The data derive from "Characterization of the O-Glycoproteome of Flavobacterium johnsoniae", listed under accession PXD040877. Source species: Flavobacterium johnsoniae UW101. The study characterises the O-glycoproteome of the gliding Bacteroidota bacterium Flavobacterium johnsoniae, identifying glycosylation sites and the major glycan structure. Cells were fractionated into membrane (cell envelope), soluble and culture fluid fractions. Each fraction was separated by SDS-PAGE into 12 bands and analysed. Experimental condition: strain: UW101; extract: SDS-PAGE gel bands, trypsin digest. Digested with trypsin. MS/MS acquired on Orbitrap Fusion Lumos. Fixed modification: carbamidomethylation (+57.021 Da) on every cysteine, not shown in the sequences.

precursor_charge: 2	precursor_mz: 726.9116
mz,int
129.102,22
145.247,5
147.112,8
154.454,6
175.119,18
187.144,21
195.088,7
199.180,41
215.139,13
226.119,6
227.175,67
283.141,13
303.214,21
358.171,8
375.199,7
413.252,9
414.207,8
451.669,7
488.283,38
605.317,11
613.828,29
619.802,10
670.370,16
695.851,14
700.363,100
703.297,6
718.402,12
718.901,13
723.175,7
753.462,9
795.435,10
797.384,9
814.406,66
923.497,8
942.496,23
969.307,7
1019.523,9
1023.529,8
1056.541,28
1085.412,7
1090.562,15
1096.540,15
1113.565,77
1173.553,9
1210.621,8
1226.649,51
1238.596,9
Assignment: LLIGNKNPDLAER
Reliability: high, 99%
Alternative assignments: none in contention
Elemental formula: C63H109N19O20
Monoisotopic mass: 1451.8096 Da
Precursor mass error: -0.7 ppm
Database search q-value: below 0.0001
Source protein: Hypothetical lipoprotein (Fjoh_4268, A5FBZ6)
Protein's organism: Flavobacterium johnsoniae
Observed mass: 1451.809 Da
Peaks accounted for: [(175.12, "y1"), (199.18, "a2"), (227.18, "b2"), (358.17, "y3-NH3"), (375.20, "y3"), (413.25, "int IGNK"), (414.21, "int GNKN"), (488.28, "y4"), (605.32, "y11-NH3++"), (613.83, "y11++"), (670.37, "y12++"), (700.36, "y6"), (718.40, "parent-NH3++"), (718.90, "parent-NH3++ M+1"), (753.46, "b7"), (797.38, "y7-NH3"), (814.41, "y7"), (942.50, "y8"), (1056.54, "y9"), (1096.54, "y10-NH3"), (1113.57, "y10"), (1226.65, "y11")]